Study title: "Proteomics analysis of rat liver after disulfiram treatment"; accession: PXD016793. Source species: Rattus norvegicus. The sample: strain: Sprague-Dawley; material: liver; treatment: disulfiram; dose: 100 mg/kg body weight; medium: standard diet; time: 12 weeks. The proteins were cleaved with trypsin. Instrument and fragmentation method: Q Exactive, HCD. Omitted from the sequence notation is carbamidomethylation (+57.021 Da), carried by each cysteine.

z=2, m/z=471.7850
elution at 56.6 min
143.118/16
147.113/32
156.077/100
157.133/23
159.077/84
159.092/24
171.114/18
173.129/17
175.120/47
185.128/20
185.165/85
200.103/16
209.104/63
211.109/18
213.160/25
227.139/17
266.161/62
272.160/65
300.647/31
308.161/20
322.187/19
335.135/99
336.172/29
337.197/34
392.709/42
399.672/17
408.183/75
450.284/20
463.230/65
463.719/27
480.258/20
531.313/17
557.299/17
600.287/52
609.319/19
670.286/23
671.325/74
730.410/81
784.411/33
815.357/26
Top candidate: LVAQIEAAK
Confidence: 90%
PTMs: none; Formula: C42H75N11O13; Precursor error: +0.9 ppm; Intensity explained: 23%; Bond coverage: 3 of 8; Source protein: Stabilin 1 (Stab1, D3ZWH1); Position in protein: 1255-1263; Observed mass: 941.555 Da
What each peak is: 147.113: y1, 185.165: a2, 213.160: b2, 266.161: y5^2, 272.160: y3-NH3, 531.313: y5, 730.410: y7